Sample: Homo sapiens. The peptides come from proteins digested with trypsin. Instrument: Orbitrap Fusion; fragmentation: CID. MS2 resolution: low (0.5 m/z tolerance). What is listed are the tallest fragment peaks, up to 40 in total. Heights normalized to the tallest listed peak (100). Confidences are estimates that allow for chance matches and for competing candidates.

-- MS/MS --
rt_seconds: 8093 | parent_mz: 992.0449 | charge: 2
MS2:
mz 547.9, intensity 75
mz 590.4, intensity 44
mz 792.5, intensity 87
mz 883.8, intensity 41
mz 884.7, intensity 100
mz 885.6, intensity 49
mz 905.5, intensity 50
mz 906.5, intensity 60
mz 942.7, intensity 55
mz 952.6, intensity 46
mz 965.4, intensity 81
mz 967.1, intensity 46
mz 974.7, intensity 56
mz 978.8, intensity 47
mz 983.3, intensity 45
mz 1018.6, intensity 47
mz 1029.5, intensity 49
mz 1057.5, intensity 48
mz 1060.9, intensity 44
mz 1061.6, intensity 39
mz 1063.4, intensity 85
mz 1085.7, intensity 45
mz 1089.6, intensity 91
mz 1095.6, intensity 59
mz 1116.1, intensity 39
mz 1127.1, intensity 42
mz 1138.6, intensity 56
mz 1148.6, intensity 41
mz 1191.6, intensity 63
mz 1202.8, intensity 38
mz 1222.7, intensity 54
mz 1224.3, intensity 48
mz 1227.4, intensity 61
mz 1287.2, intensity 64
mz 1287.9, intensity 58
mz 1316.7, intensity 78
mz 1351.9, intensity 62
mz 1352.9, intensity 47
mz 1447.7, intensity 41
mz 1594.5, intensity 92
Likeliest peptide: NGGLGHMNIALLSDLTK[TMT6plex]
Probability: 99%
Could also be: n/a
Modifications: a TMT 6/10/11-plex tag on K17; Elemental formula: C83[13C]4H148N23[15N]O26S; Monoisotopic mass: 1982.0822 Da; Cleavages seen: 9 of 16; Protein: Thioredoxin-dependent peroxide reductase, mitochondrial (PRDX3, P30048); Position in protein: 150-166; Protein's organism: Homo sapiens; Measured neutral mass: 1982.075 Da; Stretches of unproven order: N1-G2, G3-H6, S13-D14, L15-K17
Assignments: y3 590.4, y5 792.5, y6 905.5, y15^2 906.5, b10 965.4, precursor-H2O^2 983.3, y7 1018.6, y8 1089.6, b12 1191.6, y9 1202.8, y10 1316.7, y11 1447.7